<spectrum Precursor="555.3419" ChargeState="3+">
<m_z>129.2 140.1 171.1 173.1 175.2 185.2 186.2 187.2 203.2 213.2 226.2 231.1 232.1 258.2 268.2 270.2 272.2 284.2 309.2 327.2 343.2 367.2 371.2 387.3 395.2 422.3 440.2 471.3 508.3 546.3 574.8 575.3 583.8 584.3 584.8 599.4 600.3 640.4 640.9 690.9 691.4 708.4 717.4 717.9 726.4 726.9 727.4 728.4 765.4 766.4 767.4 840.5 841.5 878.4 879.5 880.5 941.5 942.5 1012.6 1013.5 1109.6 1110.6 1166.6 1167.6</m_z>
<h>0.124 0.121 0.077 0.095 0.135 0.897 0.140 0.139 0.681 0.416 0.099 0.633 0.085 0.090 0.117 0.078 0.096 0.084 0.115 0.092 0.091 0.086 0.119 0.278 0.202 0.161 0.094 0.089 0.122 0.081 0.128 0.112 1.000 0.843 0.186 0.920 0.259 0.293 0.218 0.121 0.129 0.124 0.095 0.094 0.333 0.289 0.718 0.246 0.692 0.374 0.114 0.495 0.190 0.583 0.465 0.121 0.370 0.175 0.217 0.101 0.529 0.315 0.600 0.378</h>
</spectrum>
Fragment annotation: y1 (175.2) | y3 (387.3) | y5 (599.4) | y6 (727.4) | y7 (840.5) | y8 (941.5) | y8(2+) (471.3) | y9 (1012.6) | y10 (1109.6) | y11 (1166.6) | y11(2+) (583.8) | y12(2+) (640.4) | y13(2+) (691.4) | y14(2+) (726.4) | b2 (213.2) | b3 (284.2) | y2-18 (270.2) | y10-18(2+) (546.3) | y11-18(2+) (574.8) | y14-18(2+) (717.4) | b4-18 (367.2) | a2 (185.2) | y5 13C (600.3) | y6 13C (728.4) | y7 13C (841.5) | y8 13C (942.5) | y9 13C (1013.5) | y10 13C (1110.6) | y11 13C (1167.6)
Proposed sequence: IVATIGPATIKPDVLR
Match probability: 99%
Calculated monoisotopic mass: 1663.0032 Da
Bond coverage: 12 of 15
Species: Trichodesmium erythraeum
Measured neutral mass: 1663.004 Da
Stretches of unproven order: I1-V2, P12-D13, V14-L15

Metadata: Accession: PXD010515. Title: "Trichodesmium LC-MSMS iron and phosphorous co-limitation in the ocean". Sample origin: Trichodesmium erythraeum IMS101. Protease for the digest: trypsin. The instrument was Orbitrap Fusion. Expect fragment mass errors of up to 0.5 m/z.